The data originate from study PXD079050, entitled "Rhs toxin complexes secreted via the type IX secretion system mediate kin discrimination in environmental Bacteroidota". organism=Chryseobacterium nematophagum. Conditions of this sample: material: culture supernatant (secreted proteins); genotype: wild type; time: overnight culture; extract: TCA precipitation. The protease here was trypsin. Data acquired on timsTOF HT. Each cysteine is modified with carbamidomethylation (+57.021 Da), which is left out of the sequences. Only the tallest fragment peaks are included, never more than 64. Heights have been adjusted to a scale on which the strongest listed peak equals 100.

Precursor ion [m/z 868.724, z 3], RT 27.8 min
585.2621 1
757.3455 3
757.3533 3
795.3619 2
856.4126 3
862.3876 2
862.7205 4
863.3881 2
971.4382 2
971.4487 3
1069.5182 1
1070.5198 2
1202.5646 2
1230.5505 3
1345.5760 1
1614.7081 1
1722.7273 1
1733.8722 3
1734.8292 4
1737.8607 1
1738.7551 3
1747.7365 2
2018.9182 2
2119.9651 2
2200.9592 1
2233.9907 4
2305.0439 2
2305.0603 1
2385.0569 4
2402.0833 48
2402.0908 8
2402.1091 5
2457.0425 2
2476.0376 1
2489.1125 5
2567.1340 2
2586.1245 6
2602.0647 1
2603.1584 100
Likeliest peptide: NSPANTSTKDLEN[Deamidated]CVDVSEHQEK with an M+1 precursor 0.90
Modified residues: deamidation on N13 | Molecular formula: C104H167N31O45S | Bonds covered: 13 of 22 | Source protein: Thiol-activated cytolysin (D1632_04110, A0A3M7LGC3) | Protein positions: 54-76 | Species: Chryseobacterium nematophagum | Observed mass: 2603.150 Da (M+1 peak) | Order taken from the database: S7-E12, S18-E22
Interpreted peaks: 757.3455 y6, 856.4126 y7 +V, 971.4382 y8 +D, 1070.5198 y9 +V, 1230.5505 y10 +C, 1345.5760 y11 +N[Deamidated], 2018.9182 y17, 2119.9651 y18 +T, 2233.9907 y19 +N, 2305.0439 y20 +A, 2402.0833 y21 +P, 2489.1125 y22 +S, 585.2621 b6, 1747.7365 b16, 2457.0425 b22, 2385.0569 y21-NH3, 1614.7081 b15-H2O, 862.3876 prec-H2O+++, 862.7205 prec-NH3+++, 2603.1584 prec